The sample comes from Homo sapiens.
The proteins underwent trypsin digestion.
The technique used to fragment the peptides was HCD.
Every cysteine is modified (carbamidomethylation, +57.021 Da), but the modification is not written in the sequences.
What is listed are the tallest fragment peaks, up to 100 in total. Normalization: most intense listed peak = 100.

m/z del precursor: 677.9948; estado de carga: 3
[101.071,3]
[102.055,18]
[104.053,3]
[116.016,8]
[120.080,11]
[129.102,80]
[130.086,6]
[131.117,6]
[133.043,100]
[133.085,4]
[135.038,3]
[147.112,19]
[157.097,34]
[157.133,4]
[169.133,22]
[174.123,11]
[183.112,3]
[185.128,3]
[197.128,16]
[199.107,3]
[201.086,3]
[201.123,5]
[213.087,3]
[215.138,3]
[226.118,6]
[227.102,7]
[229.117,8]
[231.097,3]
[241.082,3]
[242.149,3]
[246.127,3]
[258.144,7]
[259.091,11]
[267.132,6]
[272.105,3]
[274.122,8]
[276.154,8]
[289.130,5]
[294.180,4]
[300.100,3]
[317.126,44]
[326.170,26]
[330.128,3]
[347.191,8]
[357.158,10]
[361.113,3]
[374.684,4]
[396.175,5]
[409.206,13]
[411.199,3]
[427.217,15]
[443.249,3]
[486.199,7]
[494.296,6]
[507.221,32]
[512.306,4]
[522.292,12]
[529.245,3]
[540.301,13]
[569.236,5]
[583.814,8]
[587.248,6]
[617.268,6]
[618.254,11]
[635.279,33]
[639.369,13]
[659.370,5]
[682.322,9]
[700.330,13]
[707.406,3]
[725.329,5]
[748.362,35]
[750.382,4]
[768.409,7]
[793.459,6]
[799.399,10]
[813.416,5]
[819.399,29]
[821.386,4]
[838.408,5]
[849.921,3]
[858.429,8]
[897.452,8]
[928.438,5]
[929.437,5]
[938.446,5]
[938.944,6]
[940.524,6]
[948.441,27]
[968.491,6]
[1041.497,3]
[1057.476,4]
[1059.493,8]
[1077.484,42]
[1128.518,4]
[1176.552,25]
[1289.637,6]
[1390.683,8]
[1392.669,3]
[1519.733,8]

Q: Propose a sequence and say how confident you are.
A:
- [Carbamyl]-ICPVETLVEEAIQCAEK	very strong

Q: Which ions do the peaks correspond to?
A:
133.043	immonium C(cam)
129.102	a1
317.126	b2
1077.484	y9
748.362	y6
157.097	b1
635.279	y5
507.221	y4
819.399	y7
948.441	y8
326.170	int(PVE)
1176.552	y10
169.133	int(PV-CO)
147.112	y1
102.055	immonium E
197.128	int(PV)
427.217	int(PVET)
540.301	int(PVETL)
639.369	int(PVETLV)
618.254	y5-NH3
259.091	int(EE)
357.158	int(CPV)
229.117	int(VE)
347.191	y3
276.154	y2
1390.683	y12
858.429	y15^2
1519.733	y13
486.199	int(CPVE)
258.144	y2-H2O
938.944	y16^2 isotope
130.086	y1-NH3
617.268	y5-H2O
1289.637	y11
201.123	int(VE-CO)
289.130	a2
929.437	y16-H2O^2
938.446	y16^2
838.408	b7-H2O
725.329	b6-H2O
157.133	int(AI-CO)
374.684	y6^2
361.113	int(CAE)
241.082	int(EE-H2O)
242.149	int(IQ)
330.128	int(EEA)
101.071	immonium Q
185.128	int(AI)
231.097	int(ET)
201.086	int(EA)
849.921	y15-NH3^2
443.249	int(VETL)
213.087	int(ET-H2O)
215.138	int(TL)

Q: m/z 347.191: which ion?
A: m/z 347.191 is due to y3, that is, the last 3 residues (AEK), charge 1+.